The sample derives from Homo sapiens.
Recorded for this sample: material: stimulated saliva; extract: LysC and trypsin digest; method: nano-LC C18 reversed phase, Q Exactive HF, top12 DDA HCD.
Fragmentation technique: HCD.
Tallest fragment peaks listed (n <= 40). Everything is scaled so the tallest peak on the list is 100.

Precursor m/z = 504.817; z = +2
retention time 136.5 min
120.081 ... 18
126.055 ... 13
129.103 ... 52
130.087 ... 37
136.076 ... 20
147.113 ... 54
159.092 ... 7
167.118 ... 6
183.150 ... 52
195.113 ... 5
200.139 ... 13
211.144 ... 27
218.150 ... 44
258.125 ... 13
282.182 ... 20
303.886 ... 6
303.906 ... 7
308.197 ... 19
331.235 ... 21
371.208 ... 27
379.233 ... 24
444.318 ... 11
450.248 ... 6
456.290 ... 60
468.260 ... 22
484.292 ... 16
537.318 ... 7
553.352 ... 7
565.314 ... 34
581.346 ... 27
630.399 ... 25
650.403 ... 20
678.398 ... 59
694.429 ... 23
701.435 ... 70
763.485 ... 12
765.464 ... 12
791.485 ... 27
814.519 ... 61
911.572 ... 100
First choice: PPLAWLLAK
Confidence: 99%
Protein's organism: Homo sapiens
Fragment annotation: y1-H2O 129.10, y1-NH3 130.09, y1 147.11, immonium W 159.09, a2 167.12, internal PL-CO 183.15, b2 195.11, y2-H2O 200.14, internal PL 211.14, y2 218.15, internal AW 258.13, internal PLA 282.18, b3 308.20, y3 331.24, internal LAW 371.21, b4 379.23, y4 444.32, y8^2+ 456.29, internal PLAW 468.26, internal LAWL 484.29, a5 537.32, b5 565.31, internal PLAWL 581.35, y5 630.40, a6 650.40, b6 678.40, internal PLAWLL 694.43, y6 701.44, a7 763.49, b7 791.49, y7 814.52, y8 911.57